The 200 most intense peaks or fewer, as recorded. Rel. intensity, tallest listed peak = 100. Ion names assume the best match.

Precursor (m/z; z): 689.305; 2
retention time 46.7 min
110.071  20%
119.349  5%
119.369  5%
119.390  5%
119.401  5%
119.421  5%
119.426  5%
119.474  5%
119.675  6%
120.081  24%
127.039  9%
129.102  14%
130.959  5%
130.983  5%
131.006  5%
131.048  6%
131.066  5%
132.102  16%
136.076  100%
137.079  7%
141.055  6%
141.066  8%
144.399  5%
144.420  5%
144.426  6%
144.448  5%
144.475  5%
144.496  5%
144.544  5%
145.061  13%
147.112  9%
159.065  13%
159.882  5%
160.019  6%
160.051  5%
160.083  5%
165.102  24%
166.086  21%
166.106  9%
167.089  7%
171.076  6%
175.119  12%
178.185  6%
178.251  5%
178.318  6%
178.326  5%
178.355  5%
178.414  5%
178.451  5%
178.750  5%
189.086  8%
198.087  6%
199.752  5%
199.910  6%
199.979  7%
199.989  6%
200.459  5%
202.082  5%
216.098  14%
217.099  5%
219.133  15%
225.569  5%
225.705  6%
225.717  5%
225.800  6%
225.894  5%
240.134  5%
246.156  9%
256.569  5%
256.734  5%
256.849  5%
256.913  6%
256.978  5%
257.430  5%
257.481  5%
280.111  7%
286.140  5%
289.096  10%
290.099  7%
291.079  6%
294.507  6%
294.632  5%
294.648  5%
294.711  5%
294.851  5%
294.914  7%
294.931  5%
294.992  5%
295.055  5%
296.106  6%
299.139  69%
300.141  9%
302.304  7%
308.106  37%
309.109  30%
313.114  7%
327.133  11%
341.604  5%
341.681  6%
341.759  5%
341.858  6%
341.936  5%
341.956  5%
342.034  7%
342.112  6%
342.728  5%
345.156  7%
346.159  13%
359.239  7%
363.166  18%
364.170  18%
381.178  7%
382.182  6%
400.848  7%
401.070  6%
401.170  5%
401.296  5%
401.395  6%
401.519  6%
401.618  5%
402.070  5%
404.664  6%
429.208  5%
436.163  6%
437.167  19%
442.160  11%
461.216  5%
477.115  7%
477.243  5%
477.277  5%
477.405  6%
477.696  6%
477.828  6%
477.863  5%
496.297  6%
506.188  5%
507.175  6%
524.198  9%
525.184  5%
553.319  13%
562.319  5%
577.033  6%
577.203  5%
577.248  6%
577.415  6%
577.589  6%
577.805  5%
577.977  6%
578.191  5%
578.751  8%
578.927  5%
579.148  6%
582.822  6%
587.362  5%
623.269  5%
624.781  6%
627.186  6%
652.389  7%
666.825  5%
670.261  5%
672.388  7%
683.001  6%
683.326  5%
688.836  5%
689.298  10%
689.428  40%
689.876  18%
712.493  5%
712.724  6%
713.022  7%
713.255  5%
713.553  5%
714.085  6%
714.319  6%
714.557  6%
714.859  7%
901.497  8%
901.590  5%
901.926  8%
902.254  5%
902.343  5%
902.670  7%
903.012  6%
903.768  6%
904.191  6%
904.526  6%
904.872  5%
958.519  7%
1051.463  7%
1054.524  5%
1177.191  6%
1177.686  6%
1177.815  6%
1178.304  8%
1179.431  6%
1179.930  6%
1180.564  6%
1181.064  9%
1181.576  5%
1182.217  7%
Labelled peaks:
132.10  y1
136.08  imm. Y
137.08  imm. Y isotope
219.13  y2
299.14  a2
300.14  a2 isotope
327.13  b2
429.21  int DAK(+114.04)
442.16  b3
461.22  int AK(+114.04)M(+15.99)
623.27  y6
689.30  precursor 2+
1051.46  y9
Shortlist:
1) YYDAK(+114.04)M(+15.99)AEGSI - very likely
PTMs: a diglycine remnant of ubiquitin on K5 and oxidation on M6 | Molecular formula: C59H88N14O22S | Monoisotopic mass: 1376.5918 Da | Explained intensity: 17% | Bond coverage: 5 of 10 | Taxon: Phaffia rhodozyma | Observed mass: 1376.595 Da

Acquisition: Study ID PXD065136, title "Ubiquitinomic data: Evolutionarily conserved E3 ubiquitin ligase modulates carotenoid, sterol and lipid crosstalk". The sample originates from Phaffia rhodozyma. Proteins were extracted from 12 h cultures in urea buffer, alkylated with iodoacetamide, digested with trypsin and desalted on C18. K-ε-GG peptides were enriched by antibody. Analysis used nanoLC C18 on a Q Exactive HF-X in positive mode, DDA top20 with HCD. Sample conditions: strain: CBS 6938; material: cells; time: 12 h culture; extract: K-ε-GG ubiquitin remnant peptide enrichment. The enzyme used for digestion was trypsin. Mass spectrometer Q Exactive HF-X, fragmentation HCD.